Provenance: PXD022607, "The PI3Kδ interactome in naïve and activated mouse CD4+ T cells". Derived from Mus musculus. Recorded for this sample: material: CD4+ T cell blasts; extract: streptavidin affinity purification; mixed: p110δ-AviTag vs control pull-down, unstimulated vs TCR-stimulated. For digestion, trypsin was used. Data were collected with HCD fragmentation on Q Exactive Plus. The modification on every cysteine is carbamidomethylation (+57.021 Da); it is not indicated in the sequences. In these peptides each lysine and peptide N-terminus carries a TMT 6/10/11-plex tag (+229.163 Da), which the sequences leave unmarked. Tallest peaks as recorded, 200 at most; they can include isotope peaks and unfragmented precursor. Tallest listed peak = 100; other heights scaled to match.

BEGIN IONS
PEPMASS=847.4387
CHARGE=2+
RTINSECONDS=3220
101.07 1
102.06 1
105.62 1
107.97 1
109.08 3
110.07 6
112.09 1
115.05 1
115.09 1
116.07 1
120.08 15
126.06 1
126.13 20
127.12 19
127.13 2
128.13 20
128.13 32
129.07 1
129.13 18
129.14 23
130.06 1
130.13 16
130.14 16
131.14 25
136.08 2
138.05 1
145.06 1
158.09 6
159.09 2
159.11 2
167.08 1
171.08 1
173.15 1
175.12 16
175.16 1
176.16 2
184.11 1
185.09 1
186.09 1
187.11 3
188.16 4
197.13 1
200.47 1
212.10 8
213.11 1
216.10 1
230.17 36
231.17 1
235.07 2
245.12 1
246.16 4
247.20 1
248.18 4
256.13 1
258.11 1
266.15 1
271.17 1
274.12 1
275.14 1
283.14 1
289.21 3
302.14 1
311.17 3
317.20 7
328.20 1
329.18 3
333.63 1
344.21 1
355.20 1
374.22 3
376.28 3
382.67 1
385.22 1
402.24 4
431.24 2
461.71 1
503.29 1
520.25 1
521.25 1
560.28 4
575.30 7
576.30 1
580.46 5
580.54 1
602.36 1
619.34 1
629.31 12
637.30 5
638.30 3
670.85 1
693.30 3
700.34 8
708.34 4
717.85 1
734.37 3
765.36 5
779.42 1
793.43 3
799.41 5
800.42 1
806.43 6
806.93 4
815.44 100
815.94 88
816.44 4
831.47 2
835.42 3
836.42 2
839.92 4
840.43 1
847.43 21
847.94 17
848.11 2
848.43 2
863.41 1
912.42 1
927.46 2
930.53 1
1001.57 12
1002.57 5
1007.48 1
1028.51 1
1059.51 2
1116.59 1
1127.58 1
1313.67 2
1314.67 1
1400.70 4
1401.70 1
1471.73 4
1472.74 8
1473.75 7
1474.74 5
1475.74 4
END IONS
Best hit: SGGM(+15.99)DAVQTVTGGLR
Match confidence: 99%
Protein match: EH domain-containing protein 4 (Ehd4, Q9EQP2)
Protein positions: 15-29
Precursor neutral mass: 1692.863 Da
Order not fixed by the main ion series: Q8-T9, G12-L14
Fragment matches: 815.44: p-CH4SO++ | 815.94: p-CH4SO++ iso1 | 230.17: tag ion | 128.13: reporter ion | 131.14: reporter ion | 129.14: reporter ion | 847.43: p++ | 126.13: reporter ion | 128.13: reporter ion | 127.12: reporter ion | 129.13: reporter ion | 847.94: p++ iso1 | 175.12: y1 | 130.14: reporter ion | 130.13: reporter ion | 629.31: b5-CH4SO | 1001.57: y10 | 700.34: b6-CH4SO | 317.20: b1 | 158.09: y1-NH3 | 799.41: b7-CH4SO | 1002.57: y10 iso1 | 816.44: p-CH4SO++ iso2 | 402.24: y4 | 835.42: a7 | 374.22: b2 | 693.30: b5 | 289.21: a1 | 831.47: y8 | 1313.67: y14-CH4SO | 127.13: reporter ion | 848.43: p++ iso2 | 431.24: b3 | 836.42: a7 iso1 | 503.29: y5 | 1314.67: y14-CH4SO iso1 | 101.07: immonium Q | 863.41: b7 | 328.20: y3-NH3 | 231.17: tag ion iso1 | 385.22: y4-NH3 | 1127.58: b10-CH4SO | 1028.51: b9-CH4SO | 1116.59: y11 | 930.53: y9 | 271.17: y2-NH3 | 602.36: y6 | 112.09: immonium R-NH3